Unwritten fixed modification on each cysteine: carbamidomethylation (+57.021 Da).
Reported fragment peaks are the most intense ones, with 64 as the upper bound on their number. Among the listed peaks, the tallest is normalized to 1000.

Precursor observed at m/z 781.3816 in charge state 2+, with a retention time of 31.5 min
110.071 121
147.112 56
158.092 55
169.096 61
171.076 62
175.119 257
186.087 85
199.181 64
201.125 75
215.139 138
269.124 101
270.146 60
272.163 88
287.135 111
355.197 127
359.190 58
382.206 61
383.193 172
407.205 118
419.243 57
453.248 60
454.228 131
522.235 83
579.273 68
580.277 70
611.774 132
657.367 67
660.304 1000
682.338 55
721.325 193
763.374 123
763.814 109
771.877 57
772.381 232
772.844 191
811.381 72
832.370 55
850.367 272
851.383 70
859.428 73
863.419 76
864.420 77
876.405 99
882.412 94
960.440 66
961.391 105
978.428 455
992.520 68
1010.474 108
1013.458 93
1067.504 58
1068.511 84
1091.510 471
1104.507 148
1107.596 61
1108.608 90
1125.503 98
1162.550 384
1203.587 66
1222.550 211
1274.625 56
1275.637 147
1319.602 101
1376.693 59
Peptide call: QGTLALQEAQDTMR (99%)
Modifications: none; Matched intensity: 45%; Backbone bonds with an ion: 10 of 13; From protein: Laminin subunit beta 3 (LAMB3, F1MMK1); Protein's organism: Bos taurus
Fragment matches:
175.119	y1
407.205	y3
522.235	y4
721.325	y6
850.367	y7
978.428	y8
1091.510	y9
1162.550	y10
1275.637	y11
1376.693	y12
186.087	b2
287.135	b3
832.370	y7-H2O
961.391	y8-NH3
269.124	b3-H2O
382.206	b4-H2O
383.193	b4-NH3
453.248	b5-H2O
454.228	b5-NH3
158.092	a2
772.381	precursor-H2O^2
215.139	internal TL
Probable second peptide in the scan: ELPPDQAEYCIAR, 2+, precursor 781.37. Ions: y5 682.338, y6 811.381, y7 882.412, y8 1010.474, y9 1125.503, y10 1222.550, y11 1319.602

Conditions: The sample comes from Bos taurus. Sample details: strain: Holstein; material: rumen epithelium. Cleavage enzyme: trypsin. Instrument used: Q Exactive HF. Fragmentation used: HCD.